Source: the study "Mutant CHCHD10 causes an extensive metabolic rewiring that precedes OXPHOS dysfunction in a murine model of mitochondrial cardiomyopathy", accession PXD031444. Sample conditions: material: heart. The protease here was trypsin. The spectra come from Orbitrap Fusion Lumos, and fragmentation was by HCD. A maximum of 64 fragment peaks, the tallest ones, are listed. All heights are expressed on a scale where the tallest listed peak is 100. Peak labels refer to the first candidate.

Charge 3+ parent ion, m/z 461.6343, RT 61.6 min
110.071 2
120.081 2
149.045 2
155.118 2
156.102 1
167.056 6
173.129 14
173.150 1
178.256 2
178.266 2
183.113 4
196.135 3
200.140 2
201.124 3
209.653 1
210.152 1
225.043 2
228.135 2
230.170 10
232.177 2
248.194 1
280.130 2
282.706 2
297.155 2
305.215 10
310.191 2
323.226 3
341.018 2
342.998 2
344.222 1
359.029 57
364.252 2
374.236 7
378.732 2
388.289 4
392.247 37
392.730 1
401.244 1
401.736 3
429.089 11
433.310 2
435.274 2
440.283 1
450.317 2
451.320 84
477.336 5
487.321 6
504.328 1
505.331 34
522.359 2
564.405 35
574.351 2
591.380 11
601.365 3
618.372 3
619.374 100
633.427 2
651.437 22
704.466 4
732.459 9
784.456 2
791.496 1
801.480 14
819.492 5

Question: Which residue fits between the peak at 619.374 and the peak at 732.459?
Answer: The interval measures 113.085 and matches leucine or isoleucine (L/I), residue mass 113.084.

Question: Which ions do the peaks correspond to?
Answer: y1 +K[TMTpro] = 451.320, y2 +L = 564.405, y2++ = 282.706, y3 +S = 651.437, b1 +[TMTpro]-S = 392.247, b2 +L = 505.331, b3 +N = 619.374, b4 +L = 732.459, b5 +S = 819.492, y1-H2O = 433.310, y3-H2O = 633.427, b2-H2O = 487.321, b3-H2O = 601.365, b5-H2O = 801.480, a1 = 364.252, a2 = 477.336, a3 = 591.380, a4 = 704.466, a5 = 791.496, internal LS-CO = 173.129, internal LS-H2O = 183.113, internal LN-CO = 200.140, internal LS = 201.124, internal LN = 228.135, whole tag = 305.215

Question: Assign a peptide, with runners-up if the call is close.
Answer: [TMTpro]-SLNLSLK[TMTpro] - near certain, 99%

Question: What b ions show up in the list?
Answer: b1, b2, b3, b4 and b5.

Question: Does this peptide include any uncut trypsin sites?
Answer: No site was missed.

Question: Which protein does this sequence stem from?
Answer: NADH-ubiquinone oxidoreductase chain 5 (Mtnd5, P03921), residues 541 to 547; it is shared, with other genes numbering 4.